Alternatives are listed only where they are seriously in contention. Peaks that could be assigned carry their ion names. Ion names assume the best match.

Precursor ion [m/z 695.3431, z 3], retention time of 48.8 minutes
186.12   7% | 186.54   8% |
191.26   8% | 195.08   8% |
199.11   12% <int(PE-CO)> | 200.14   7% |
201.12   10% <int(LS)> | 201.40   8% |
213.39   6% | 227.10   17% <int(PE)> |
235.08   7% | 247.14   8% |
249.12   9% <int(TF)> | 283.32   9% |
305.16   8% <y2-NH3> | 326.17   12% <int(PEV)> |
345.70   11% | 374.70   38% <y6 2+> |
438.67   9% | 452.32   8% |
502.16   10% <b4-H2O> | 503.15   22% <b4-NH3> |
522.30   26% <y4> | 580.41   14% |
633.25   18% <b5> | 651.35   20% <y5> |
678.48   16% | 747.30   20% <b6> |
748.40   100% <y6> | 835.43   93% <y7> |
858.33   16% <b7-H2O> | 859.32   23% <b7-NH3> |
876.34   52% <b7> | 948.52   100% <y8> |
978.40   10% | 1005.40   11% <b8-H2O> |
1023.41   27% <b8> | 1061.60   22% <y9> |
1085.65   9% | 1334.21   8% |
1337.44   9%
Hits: {"QM[+15.9949]EDINEFILSPEVTFR": "90%"}
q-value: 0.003
From protein: arsenite-transporting ATPase (CT0348, Q8KFH8)
Measured neutral mass: 2083.007 Da

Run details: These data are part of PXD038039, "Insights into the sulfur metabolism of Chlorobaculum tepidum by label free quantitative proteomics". The sample was prepared from Chlorobaculum tepidum TLS. The sample: material: extracellular sulfur globules; time: 40 hours post incubation. Digested with trypsin. Fragmentation was done with HCD.